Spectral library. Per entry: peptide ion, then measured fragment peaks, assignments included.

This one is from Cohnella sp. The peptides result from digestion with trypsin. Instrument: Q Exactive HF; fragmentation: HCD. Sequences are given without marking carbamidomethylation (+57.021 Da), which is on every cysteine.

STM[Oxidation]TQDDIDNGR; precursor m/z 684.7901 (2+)
> 102.055: 24
> 110.061: 7
> 113.071: 7
> 114.055: 11
> 115.022: 19
> 116.071: 12
> 125.071: 16
> 126.055: 17
> 128.071: 7
> 129.103: 10
> 143.082: 10
> 144.066: 12
> 147.113: 7
> 149.071: 8
> 156.066: 7
> 160.043: 31
> 167.082: 9
> 168.066: 9
> 169.097: 7
> 176.020: 13
> 178.054: 100
> 185.092: 12
> 189.087: 9 (b(2))
> 194.031: 8
> 197.093: 15
> 203.103: 7
> 206.031: 12
> 209.093: 9
> 210.026: 67
> 210.077: 8
> 212.041: 17
> 218.210: 8
> 218.229: 11
> 221.093: 8
> 236.041: 12
> 249.088: 10
> 252.036: 7
> 263.110: 8
> 303.498: 11
> 303.535: 13
> 346.182: 11 (y(3))
> 437.168: 11 (b(4))
> 461.211: 20 (y(4))
> 474.141: 9
> 495.715: 8
> 561.682: 9
> 570.686: 7
> 574.302: 9 (y(5))
> 579.196: 8
> 581.741: 7 (y(10)-H2O++)
> 590.743: 7 (y(10)++)
> 643.782: 7
> 667.199: 9
> 675.220: 9
> 675.710: 14
> 676.223: 10
> 689.319: 17 (y(6))
> 804.346: 35 (y(7))
> 915.374: 11 (y(8)-NH3)
> 923.485: 14
> 932.402: 19 (y(8))
> 948.509: 7
> 1033.463: 37 (y(9))
> 1200.819: 7
Confidence: firm

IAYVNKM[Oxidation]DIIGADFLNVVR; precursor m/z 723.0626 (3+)
> 110.072: 11
> 120.081: 100 (immonium F)
> 129.102: 4
> 136.076: 54 (immonium Y)
> 157.134: 8 (a(2))
> 171.113: 4
> 175.120: 15 (y(1))
> 185.129: 12 (b(2))
> 191.118: 93
> 219.113: 35
> 253.093: 6
> 265.119: 4
> 274.188: 21 (y(2))
> 283.145: 7
> 293.113: 9
> 303.506: 6
> 308.159: 29
> 348.193: 4 (b(3))
> 382.176: 6
> 403.232: 16
> 439.173: 8
> 476.238: 6 (b(8)++)
> 487.303: 8 (y(4))
> 518.259: 8
> 518.778: 6
> 519.280: 6
> 568.215: 5
> 600.388: 7 (y(5))
> 605.252: 5
> 615.311: 91
> 670.325: 8
> 679.334: 11
> 703.281: 11
> 714.389: 15
> 731.274: 14
> 736.847: 5
> 747.454: 8 (y(6))
> 821.379: 4
> 829.885: 16
> 861.449: 9
> 862.479: 9 (y(7))
> 885.399: 11
> 894.406: 23
> 931.565: 8
> 933.526: 6 (y(8))
> 934.510: 5
> 949.389: 4
> 951.461: 8 (b(8))
> 952.477: 4
> 966.949: 4
> 967.442: 6
> 975.939: 65
> 990.538: 30 (y(9))
> 1008.513: 10
> 1049.470: 4
> 1064.546: 6 (b(9))
> 1090.429: 4
> 1103.621: 10 (y(10))
> 1123.537: 4
> 1220.597: 46
> 1237.503: 9
> 1308.540: 8
> 1336.569: 6
> 1455.601: 10
Confidence: firm